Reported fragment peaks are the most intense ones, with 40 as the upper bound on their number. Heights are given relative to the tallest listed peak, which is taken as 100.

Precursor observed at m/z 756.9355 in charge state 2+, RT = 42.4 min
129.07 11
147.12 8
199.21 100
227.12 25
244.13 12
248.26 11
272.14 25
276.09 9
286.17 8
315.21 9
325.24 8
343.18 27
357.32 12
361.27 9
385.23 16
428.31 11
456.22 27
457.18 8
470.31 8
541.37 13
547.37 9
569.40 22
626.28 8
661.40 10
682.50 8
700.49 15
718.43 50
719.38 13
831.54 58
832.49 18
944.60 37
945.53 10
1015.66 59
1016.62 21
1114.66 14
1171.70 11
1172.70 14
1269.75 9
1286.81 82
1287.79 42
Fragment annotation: 129.07: y1-H2O, 147.12: y1, 199.21: a2, 227.12: b2, 248.26: y2, 325.24: b3-NH3, 361.27: y3, 470.31: a5, 541.37: a6, 547.37: y5, 569.40: b6, 661.40: y6, 682.50: b7, 700.49: y14^2+ or y7-H2O, 718.43: y7, 719.38: y7 M+1, 831.54: y8, 832.49: y8 M+1, 944.60: y9, 945.53: y9 M+1, 1015.66: y10, 1016.62: y10 M+1, 1114.66: y11, 1171.70: y12, 1269.75: y13-NH3, 1286.81: y13, 1287.79: y13 M+1
Suggested sequence: IIDGVAILGNGELTK
Match confidence: 99%
Mods: none
Molecular formula: C67H117N17O22
Theoretical neutral mass: 1511.8559 Da
Precursor error: +0.4 ppm
Explained intensity: 79%
Bonds covered: 12 of 14
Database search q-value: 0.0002
Protein match: Large ribosomal subunit protein uL15 (rplO, B8I7Z8)
Protein positions: 106-120
Protein's organism: Ruminiclostridium cellulolyticum
Measured neutral mass: 1511.856 Da

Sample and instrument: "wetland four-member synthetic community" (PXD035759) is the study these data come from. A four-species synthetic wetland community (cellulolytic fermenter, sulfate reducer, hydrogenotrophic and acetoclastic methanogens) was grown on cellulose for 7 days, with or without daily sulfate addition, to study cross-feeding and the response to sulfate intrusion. Sample details: organism: Ruminiclostridium cellulolyticum + Desulfovibrio vulgaris + Methanospirillum hungatei + Methanosaeta concilii; strain: H10 + Hildenborough + JF-1 + GP6; material: cells (quad-culture cell pellet); medium: modified VM medium with 10 g/L cellulose. The protease here was trypsin. Spectra were recorded on LTQ Orbitrap Elite using HCD fragmentation. Low-resolution MS/MS; allow 0.5 m/z on fragment masses.